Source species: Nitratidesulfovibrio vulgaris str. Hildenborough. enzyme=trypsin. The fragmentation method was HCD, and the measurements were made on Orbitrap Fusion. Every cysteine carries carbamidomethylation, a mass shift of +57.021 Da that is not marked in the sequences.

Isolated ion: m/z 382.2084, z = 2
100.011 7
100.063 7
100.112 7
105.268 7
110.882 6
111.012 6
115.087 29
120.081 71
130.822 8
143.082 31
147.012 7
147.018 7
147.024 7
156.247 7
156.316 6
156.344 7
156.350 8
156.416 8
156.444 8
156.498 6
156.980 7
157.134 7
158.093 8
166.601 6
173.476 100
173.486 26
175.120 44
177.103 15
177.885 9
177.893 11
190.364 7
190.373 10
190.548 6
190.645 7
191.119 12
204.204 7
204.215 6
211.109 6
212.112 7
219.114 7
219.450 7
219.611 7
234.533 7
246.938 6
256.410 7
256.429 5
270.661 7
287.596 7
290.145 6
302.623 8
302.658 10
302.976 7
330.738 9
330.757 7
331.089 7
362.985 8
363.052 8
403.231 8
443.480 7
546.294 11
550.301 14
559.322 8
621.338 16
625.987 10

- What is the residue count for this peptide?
  Length: 7 residues.

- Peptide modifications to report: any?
  No.

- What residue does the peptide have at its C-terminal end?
  R, that is, arginine.

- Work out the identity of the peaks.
  175.120 y1 +R | 290.145 y2 +D | 403.231 y3 +L | 550.301 y4 +F | 621.338 y5 +A | 143.082 b2 +AA | 158.093 y1-NH3 | 302.658 y5-NH3^2+ | 115.087 a2 | 120.081 imm(F)

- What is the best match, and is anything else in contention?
  AAAFLDR [secure, 98%]

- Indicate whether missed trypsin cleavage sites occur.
  No missed cleavages.

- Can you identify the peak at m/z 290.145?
  The peak at m/z 290.145 is assigned to y2, which represents the last 2 residues (DR), charge 1+.

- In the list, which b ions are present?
  b2.